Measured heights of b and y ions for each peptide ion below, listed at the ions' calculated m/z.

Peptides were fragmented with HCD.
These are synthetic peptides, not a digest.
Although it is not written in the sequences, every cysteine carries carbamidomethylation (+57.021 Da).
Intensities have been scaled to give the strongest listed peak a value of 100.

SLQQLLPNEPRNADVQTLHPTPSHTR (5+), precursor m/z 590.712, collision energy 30
    175.119,5 [y1]
    201.123,18 [b2]
    276.167,1 [y2]
    299.159,4 [y5++]
    329.182,13 [b3]
    398.209,14 [y7++]
    413.226,3 [y3]
    457.241,12 [b4]
    466.738,17 [y8++]
    500.258,1 [y4]
    570.325,14 [b5]
    573.804,9 [y10++]
    597.310,26 [y5]
    637.834,5 [y11++]
    643.001,28 [y17+++]
    683.409,1 [b6]
    686.016,10 [y18+++]
    687.368,10 [y12++]
    698.358,5 [y6]
    724.030,25 [y19+++]
    756.381,100 [y20+++]
    780.400,4 [y14++]
    794.075,9 [y21+++]
    795.411,79 [y7]
    831.770,6 [y22+++]
    932.470,9 [y8]

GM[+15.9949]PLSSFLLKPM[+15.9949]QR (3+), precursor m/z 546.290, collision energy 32
    175.119,3 [y1]
    205.064,28 [b2]
    274.136,2 [y4++]
    338.184,2 [y5++]
    394.726,1 [y6++]
    451.268,2 [y7++]
    524.802,4 [y8++]
    547.266,40 [y4]
    568.318,6 [y9++]
    611.834,44 [y10++]
    668.376,18 [y11++]
    675.361,19 [y5]
    716.903,100 [y12++]
    788.445,16 [y6]
    901.529,8 [y7]
    1048.597,3 [y8]
    1135.629,2 [y9]
    1222.661,6 [y10]

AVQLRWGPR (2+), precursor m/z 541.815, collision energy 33
    171.113,69 [b2]
    175.119,100 [y1]
    272.172,22 [y2]
    299.171,76 [b3]
    329.193,53 [y3]
    336.190,5 [y5++]
    392.732,15 [y6++]
    412.255,7 [b4]
    456.762,27 [y7++]
    506.296,16 [y8++]
    515.273,100 [y4]
    568.357,56 [b5]
    671.374,9 [y5]
    754.436,18 [b6]
    784.458,15 [y6]
    811.457,44 [b7]
    908.510,29 [b8]
    912.516,7 [y7]

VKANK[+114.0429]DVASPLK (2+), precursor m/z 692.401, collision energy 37
    147.113,81 [y1]
    228.171,29 [b2]
    260.197,25 [y2]
    299.208,10 [b3]
    357.250,100 [y3]
    444.282,36 [y4]
    515.319,29 [y5]
    614.387,23 [y6]
    642.867,24 [y11++]
    729.414,27 [y7]
    770.416,17 [b6]
    869.484,12 [b7]
    971.552,17 [y8]
    1027.553,24 [b9]
    1085.595,31 [y9]
    1156.632,70 [y10]

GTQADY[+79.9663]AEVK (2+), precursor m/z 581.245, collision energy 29
    147.113,13 [y1]
    159.076,11 [b2]
    246.181,14 [y2]
    287.135,10 [b3]
    358.172,5 [b4]
    375.224,5 [y3]
    402.662,15 [y6++]
    438.181,2 [y7++]
    446.261,12 [y4]
    502.210,12 [y8++]
    552.734,4 [y9++]
    689.291,21 [y5]
    804.318,54 [y6]
    875.355,100 [y7]
    1003.413,3 [y8]

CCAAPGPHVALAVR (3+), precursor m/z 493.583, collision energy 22
    175.119,3 [y1]
    321.069,17 [b2]
    392.106,12 [b3]
    426.168,15 [b8++]
    431.767,5 [y8++]
    458.309,3 [y4]
    460.277,5 [y9++]
    463.143,8 [b4]
    475.702,9 [b9++]
    508.804,100 [y10++]
    511.221,3 [b10++]
    529.346,15 [y5]
    544.322,40 [y11++]
    579.841,86 [y12++]
    617.217,2 [b6]
    628.414,9 [y6]
    659.856,20 [y13++]
    765.473,2 [y7]
    1016.600,1 [y10]

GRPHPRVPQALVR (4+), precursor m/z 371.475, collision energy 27
    175.119,26 [y1]
    194.139,5 [y3++]
    214.130,7 [b2]
    224.624,34 [b4++]
    229.658,2 [y4++]
    234.470,5 [b6+++]
    267.493,15 [b7+++]
    274.187,64 [y2]
    299.844,11 [b8+++]
    342.214,4 [y6++]
    342.530,48 [b9+++]
    345.886,9 [y9+++]
    351.201,27 [b6++]
    366.209,7 [b10+++]
    387.271,63 [y3]
    400.736,30 [b7++]
    423.923,1 [y11+++]
    448.242,37 [b4]
    458.309,77 [y4]
    469.798,4 [y8++]
    513.291,60 [b9++]
    518.325,100 [y9++]
    548.810,34 [b10++]
    586.367,5 [y5]
    605.352,3 [b11++]
    683.420,3 [y6]
    782.488,1 [y7]

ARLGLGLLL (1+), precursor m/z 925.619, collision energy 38
    228.146,100 [b2]
    245.186,53 [y2]
    398.251,33 [b4]
    511.335,27 [b5]
    568.357,47 [b6]
    681.441,53 [b7]
    698.481,13 [y7]
    794.525,47 [b8]
    854.582,13 [y8]

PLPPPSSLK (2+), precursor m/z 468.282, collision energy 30
    147.113,4 [y1]
    211.144,24 [b2]
    266.160,1 [y5++]
    314.687,15 [y6++]
    363.213,100 [y7++]
    531.314,13 [y5]
    628.366,31 [y6]
    725.419,77 [y7]
    838.503,2 [y8]

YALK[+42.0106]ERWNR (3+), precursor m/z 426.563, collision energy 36
    175.119,27 [y1]
    235.108,10 [b2]
    289.162,7 [y2]
    316.175,15 [y4++]
    380.696,7 [y5++]
    465.749,23 [y6++]
    475.241,15 [y3]
    522.291,78 [y7++]
    557.809,100 [y8++]